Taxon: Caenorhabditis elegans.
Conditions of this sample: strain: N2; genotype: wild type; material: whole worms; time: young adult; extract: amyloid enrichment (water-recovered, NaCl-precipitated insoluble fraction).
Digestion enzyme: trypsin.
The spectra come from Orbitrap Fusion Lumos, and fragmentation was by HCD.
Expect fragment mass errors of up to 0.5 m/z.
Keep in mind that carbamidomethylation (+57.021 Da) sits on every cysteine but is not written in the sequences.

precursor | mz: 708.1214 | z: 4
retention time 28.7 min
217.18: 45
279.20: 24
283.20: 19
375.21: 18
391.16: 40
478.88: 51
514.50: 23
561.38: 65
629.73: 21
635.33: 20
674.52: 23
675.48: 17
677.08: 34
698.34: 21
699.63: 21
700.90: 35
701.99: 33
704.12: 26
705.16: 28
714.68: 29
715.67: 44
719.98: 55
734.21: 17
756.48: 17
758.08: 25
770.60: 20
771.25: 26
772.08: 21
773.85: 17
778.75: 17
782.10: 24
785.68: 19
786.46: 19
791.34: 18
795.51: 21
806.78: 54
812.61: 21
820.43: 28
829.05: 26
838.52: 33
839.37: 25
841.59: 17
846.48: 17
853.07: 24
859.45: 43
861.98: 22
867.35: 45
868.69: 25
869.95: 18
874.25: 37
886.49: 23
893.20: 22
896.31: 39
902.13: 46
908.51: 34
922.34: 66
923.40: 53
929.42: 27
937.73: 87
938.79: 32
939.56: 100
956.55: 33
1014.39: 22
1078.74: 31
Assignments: 375.21 is y3 | 561.38 is y4 | 674.52 is y5 | 859.45 is y7 | 956.55 is y8 | 478.88 is y8++ | 514.50 is y9++ | 874.25 is y15++ | 868.69 is y23+++ | 820.43 is b15++ | 902.13 is b16++ | 937.73 is b17++ | 1014.39 is b19++ | 677.08 is b19+++ | 1078.74 is b20++ | 893.20 is b16-H2O++
Shortlist: {"ILTKGDNNQVDDRGLYAPGQLWLSR": "near certain, 99%"}
Chemical formula: C124H197N37O39; Monoisotopic mass: 2828.4569 Da; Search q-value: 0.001; Protein match: Signal peptidase complex catalytic subunit SEC11 (sec-11, Q9N3D0); Protein's organism: Caenorhabditis elegans; Residues the ladder does not order: T3-V10, D11-L15, L23-R25